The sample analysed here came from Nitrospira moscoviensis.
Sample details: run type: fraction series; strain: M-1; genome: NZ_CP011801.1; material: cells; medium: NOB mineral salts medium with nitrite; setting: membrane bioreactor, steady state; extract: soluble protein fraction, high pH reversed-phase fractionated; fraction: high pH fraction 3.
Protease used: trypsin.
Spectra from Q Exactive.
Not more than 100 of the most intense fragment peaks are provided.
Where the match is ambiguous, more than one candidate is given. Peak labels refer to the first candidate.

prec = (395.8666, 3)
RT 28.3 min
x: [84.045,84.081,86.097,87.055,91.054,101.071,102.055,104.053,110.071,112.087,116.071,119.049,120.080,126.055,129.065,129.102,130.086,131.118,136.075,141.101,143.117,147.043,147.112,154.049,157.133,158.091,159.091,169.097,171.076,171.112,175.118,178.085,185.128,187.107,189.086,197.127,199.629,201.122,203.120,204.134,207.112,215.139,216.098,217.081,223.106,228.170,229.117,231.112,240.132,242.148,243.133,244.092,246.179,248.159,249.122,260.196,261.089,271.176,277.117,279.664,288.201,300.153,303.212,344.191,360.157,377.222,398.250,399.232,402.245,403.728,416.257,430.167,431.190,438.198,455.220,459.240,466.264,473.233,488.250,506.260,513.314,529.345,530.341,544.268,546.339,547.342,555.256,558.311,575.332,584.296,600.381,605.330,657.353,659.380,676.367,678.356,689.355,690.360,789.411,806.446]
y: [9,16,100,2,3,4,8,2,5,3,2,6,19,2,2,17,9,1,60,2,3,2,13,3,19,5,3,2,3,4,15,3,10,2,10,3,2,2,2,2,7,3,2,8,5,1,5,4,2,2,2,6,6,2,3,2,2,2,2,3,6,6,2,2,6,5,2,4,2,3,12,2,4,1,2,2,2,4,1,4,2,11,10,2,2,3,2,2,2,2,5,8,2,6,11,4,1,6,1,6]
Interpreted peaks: 86.097: Imm-L/I, 136.075: Imm-Y, 120.080: Imm-F, 129.102: y_1-18, 84.081: Imm-K-17, 147.112: y_1, 530.341: y_4, 84.045: Imm-E-18, 130.086: y_1-17, 102.055: Imm-E, 659.380: y_5, 806.446: y_6, 223.106: a_2, 403.728: y_6^2, 112.087: Imm-R-17, 459.240: y_7-18^2, 303.212: y_2, 513.314: y_4-17, 87.055: Imm-N
Peptide: YSEFENLRK
P(correct): 0.99
Mods: none
Mass error: -3.9 ppm
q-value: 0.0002
Organism: Nitrospira moscoviensis
Neutral mass: 1184.578 Da
Order not shown by the fragments: Y1-E3, N6-L7
Another precursor seems to contribute: TNKEIALQLR (3+), giving 175.118: y_1, 216.098: b_2, 288.201: y_2, 344.191: b_3, 416.257: y_3, 473.233: b_4, 529.345: y_4, 600.381: y_5, 657.353: b_6